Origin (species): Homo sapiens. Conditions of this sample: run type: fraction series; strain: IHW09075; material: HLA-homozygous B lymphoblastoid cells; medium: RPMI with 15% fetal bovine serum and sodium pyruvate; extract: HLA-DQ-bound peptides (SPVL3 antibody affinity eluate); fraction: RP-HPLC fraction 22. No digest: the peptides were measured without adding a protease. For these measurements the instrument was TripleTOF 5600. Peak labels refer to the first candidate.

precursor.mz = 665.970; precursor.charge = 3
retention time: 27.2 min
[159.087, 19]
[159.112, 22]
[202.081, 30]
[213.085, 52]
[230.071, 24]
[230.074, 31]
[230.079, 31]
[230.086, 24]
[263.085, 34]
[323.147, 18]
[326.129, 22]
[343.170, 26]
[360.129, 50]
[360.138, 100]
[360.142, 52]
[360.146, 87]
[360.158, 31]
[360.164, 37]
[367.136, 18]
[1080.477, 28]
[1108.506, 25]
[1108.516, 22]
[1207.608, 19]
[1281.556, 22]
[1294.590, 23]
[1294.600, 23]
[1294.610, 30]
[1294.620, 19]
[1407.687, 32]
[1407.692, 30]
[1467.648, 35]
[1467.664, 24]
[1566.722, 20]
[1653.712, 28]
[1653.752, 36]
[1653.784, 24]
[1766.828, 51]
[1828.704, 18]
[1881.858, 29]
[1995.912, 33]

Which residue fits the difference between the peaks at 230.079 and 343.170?
The distance between the peaks is 113.091, which fits the residue mass of leucine or isoleucine (L/I), 113.084.

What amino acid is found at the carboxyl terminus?
Residue: glutamate (E).

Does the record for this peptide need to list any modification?
No modifications to list.

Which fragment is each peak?
263.09 [y2 +DE]; 360.14 [y3 +P]; 1281.56 [y11]; 1467.65 [y12 +W]; 1566.72 [y13 +V]; 1653.71 [y14 +S]; 1766.83 [y15 +L]; 1881.86 [y16 +D]; 230.08 [b2 +ND]; 343.17 [b3 +L]; 326.13 [b3-NH3]; 202.08 [a2]; 1995.91 [prec]; 323.15 [internal QHG]

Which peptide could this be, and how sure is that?
#1 NDLSVWDYAHQHGIPDE: 0.99

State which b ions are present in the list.
b2 and b3.

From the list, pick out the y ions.
y2, y3, y11, y12, y13, y14, y15 and y16.

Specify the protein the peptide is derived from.
Cathepsin Z (CTSZ, Q9UBR2), residues 136 to 152.